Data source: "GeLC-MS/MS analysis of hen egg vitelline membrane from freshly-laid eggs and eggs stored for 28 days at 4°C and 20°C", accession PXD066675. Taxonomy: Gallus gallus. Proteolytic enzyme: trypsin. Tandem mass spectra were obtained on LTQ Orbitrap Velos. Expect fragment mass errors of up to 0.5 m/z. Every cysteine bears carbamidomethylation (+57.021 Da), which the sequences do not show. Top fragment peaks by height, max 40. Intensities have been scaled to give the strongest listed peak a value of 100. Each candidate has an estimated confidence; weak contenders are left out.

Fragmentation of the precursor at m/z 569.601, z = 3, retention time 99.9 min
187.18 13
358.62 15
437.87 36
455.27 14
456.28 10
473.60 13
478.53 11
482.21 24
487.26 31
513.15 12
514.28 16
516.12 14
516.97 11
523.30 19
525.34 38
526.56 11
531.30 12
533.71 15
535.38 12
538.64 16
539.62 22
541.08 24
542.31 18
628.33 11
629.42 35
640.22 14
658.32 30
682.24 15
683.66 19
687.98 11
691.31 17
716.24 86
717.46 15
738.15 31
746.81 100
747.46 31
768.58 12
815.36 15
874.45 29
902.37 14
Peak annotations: y13^2+ at 746.81, y5 at 716.24, y8^2+ at 525.34, b9-H2O^2+ at 437.87, y4 at 629.42, b10-H2O^2+ at 487.26, b7 at 658.32, b9-H2O at 874.45, y3 at 482.21, b11^2+ at 539.62, y5^2+ at 358.62, y6 at 815.36, y7 at 902.37, a2 at 187.18
Interpretation: TIADSAVFSVSM[+15.9949]CFR
Match confidence: high, 99%
Modified residues: oxidation on M12; Calculated mass: 1705.7804 Da; Intensity explained: 55%; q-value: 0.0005; Protein's organism: Gallus gallus; Order not fixed by the main ion series: T1-I2, A3-V7, C13-R15